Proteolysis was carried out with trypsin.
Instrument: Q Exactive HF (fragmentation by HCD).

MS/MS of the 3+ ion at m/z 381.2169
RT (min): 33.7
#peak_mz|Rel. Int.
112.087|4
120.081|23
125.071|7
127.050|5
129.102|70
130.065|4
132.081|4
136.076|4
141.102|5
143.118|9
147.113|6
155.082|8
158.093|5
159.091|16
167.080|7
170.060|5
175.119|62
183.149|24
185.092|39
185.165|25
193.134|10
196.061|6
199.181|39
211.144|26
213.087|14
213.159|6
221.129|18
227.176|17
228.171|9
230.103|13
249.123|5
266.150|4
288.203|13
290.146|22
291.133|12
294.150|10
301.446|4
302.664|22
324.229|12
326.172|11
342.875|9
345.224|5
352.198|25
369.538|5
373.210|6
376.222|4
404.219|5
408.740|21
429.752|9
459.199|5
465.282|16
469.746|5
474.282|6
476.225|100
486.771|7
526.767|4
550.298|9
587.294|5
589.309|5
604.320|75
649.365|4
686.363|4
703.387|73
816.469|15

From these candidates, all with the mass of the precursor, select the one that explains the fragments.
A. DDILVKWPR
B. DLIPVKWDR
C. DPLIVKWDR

C, DPLIVKWDR. Matched b and y ions stand at 1 for A, 7 for B and 12 for C.

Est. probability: 99%
Fragment annotation: y1 (175.119) | y2 (290.146) | y3 (476.225) | y4 (604.320) | y4^2 (302.664) | y5 (703.387) | y5^2 (352.198) | y6 (816.469) | y6^2 (408.740) | y7^2 (465.282) | y8^3 (342.875) | b2 (213.087) | b3 (326.172) | y1-NH3 (158.093) | y3-NH3 (459.199) | y3-NH3^2 (230.103) | y4-NH3 (587.294) | y4-NH3^2 (294.150) | y5-NH3 (686.363) | a2 (185.092) | int(PL-CO) (183.149) | int(IV-CO) (185.165) | int(LI-CO) (199.181) | int(PL) (211.144) | int(IV) (213.159) | int(LI) (227.176) | int(VK) (228.171) | int(PLI) (324.229) | R-NH3 immonium (112.087) | W immonium (159.091)